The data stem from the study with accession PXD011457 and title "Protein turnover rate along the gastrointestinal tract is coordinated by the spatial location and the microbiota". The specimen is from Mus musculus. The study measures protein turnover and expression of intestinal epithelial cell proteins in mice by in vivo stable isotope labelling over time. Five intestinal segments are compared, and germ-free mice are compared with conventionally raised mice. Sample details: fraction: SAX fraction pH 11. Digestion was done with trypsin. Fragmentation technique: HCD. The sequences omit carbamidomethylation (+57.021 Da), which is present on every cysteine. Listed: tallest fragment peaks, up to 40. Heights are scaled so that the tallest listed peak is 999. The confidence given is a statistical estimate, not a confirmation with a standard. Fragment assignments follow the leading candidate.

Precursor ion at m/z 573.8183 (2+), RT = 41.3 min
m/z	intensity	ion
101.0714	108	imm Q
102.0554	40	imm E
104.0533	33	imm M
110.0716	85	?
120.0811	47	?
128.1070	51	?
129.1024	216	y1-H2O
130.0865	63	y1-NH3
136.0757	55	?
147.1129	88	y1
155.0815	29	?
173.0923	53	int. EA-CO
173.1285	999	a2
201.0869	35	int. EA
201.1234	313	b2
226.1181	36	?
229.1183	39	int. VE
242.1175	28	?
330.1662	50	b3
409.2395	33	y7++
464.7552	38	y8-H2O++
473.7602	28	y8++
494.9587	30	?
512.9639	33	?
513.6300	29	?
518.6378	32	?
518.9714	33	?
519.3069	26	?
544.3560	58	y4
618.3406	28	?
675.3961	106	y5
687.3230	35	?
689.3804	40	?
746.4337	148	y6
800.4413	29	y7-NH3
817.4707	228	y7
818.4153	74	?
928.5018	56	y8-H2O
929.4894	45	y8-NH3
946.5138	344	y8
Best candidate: TVEAAMQRLK (prob. 99%)
Modifications: none | Chemical formula: C48H87N15O15S | Monoisotopic mass: 1145.6227 Da | Bonds covered: 6 of 9 | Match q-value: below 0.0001 | Protein match: F-box only protein 22 (Fbxo22, Q78JE5) | Taxon: Mus musculus | Measured neutral mass: 1145.622 Da | Residues the ladder does not order: T1-V2, Q7-L9